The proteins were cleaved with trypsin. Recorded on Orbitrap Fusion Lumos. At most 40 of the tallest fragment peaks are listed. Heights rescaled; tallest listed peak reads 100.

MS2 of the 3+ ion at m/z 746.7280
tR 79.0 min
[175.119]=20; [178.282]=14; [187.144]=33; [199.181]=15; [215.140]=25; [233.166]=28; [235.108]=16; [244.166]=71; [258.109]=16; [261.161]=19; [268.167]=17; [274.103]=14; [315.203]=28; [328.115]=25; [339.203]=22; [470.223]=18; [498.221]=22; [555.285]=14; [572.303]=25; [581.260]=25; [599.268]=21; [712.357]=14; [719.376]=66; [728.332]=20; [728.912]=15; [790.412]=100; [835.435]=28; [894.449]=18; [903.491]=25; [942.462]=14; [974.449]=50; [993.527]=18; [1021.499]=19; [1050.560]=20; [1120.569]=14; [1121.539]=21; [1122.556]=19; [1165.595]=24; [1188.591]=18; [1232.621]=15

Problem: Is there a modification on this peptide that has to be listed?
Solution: No modifications to list.

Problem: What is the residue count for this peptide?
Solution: Number of residues: 20.

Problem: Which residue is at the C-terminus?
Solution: Lysine, K.

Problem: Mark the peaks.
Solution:
y2: 244.166
y3: 315.203
y5: 572.303
y6: 719.376
y7: 790.412
y8: 903.491
y9: 1050.560
y10: 1165.595
b2: 215.140
b6: 599.268
b7: 712.357
b11: 1188.591
y5-NH3: 555.285
b6-H2O: 581.260
b9-H2O: 942.462
a2: 187.144
internal-FI-CO: 233.166
internal-QE: 258.109
internal-FI: 261.161
internal-PDD: 328.115
internal-PDDGL: 498.221

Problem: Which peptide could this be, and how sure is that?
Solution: LTPDDGLTFIDFIAFQEAPK [0.90]

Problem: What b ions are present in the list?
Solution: b2, b6, b7 and b11.